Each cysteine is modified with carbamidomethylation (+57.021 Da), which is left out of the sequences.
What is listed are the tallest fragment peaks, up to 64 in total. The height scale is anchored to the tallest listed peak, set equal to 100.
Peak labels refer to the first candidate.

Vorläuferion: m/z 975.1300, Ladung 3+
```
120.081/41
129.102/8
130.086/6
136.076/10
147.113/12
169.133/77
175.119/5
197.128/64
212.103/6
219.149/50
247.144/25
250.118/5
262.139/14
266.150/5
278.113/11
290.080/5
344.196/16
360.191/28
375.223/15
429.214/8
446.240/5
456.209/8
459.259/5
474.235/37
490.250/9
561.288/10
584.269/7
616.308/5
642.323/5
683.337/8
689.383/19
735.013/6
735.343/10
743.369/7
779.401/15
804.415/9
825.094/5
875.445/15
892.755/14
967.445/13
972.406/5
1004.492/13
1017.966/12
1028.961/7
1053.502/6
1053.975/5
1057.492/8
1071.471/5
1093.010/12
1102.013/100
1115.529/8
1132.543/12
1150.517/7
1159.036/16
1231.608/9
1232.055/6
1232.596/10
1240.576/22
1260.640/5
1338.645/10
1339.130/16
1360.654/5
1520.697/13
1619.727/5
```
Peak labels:
mz,ion
147.113,y1
262.139,y2
375.223,y3
490.250,y4
561.288,y5
689.383,y6
804.415,y7
875.445,y8
1004.492,y9
1132.543,y10
1231.608,y11
616.308,y11²⁺
1360.654,y12
1520.697,y13
967.445,y17²⁺
1017.966,y18²⁺
1102.013,y20²⁺
1159.036,y21²⁺
1240.576,y22²⁺
892.755,y24³⁺
247.144,b2
344.196,b3
129.102,y1-H2O
130.086,y1-NH3
1115.529,y10-NH3
1093.010,y20-H2O²⁺
1150.517,y21-NH3²⁺
1232.055,y22-NH3²⁺
219.149,a2
169.133,int PV-CO
197.128,int PV
212.103,int NP
250.118,int YN-CO
278.113,int YN
290.080,int CE
360.191,int PVY
456.209,int PATGE
474.235,int PVYN
584.269,int PATGEQ
642.323,int PVYNPA
120.081,imm F
136.076,imm Y
Likeliest peptide: VFPVYNPATGEQVCEVQEADKADIDK as its M+1 isotope
Assignment confidence: 90%
Other candidates: n/a
Molecular formula: C127H196N32O45S
Monoisotopic mass: 2921.3753 Da
Explained intensity: 83%
Protein: Retinal dehydrogenase 2 (ALDH1A2, O94788)
Organism: Homo sapiens
Neutral mass: 2922.368 Da (M+1 peak)
Residues whose order the peaks leave open: V1-F2, P7-A8, G10-V13

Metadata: Species of origin: Homo sapiens. Protein digestion was performed with trypsin. The method of fragmentation was HCD.